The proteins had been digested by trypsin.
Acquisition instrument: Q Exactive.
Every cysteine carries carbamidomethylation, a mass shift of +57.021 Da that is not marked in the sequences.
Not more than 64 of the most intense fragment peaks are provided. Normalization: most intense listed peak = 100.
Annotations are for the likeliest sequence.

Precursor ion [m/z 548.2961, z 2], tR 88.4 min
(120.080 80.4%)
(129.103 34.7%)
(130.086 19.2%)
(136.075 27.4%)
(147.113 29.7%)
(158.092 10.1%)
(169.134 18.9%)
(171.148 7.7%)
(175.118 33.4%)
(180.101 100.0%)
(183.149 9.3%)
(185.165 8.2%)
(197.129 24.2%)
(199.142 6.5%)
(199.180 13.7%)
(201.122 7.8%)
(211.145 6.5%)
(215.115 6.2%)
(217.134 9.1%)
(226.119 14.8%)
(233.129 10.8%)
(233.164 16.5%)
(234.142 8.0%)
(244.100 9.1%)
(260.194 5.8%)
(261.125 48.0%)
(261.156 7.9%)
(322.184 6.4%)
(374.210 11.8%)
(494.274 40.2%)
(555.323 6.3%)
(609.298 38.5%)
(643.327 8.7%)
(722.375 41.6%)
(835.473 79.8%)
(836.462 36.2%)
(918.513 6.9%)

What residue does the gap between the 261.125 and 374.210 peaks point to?
The interval measures 113.085 and matches leucine or isoleucine (L/I), residue mass 113.084.

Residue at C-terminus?
Arginine [R].

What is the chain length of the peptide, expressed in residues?
9 amino acid residues.

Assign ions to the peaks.
ion	m/z
F immonium	120.080
y1-NH3	158.092
y1	175.118
b2-CH4SO	197.129
a2	233.129
b2	261.125
y2	322.184
b3	374.210
y4	494.274
y5	609.298
y6	722.375
y7	835.473

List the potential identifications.
LM[+15.9949]LLDATFR, confident

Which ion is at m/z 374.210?
m/z 374.210 is labelled b3, which refers to the first 3 residues (LML), charge 1+.

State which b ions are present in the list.
b2 and b3.

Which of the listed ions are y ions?
y1, y2, y4, y5, y6 and y7.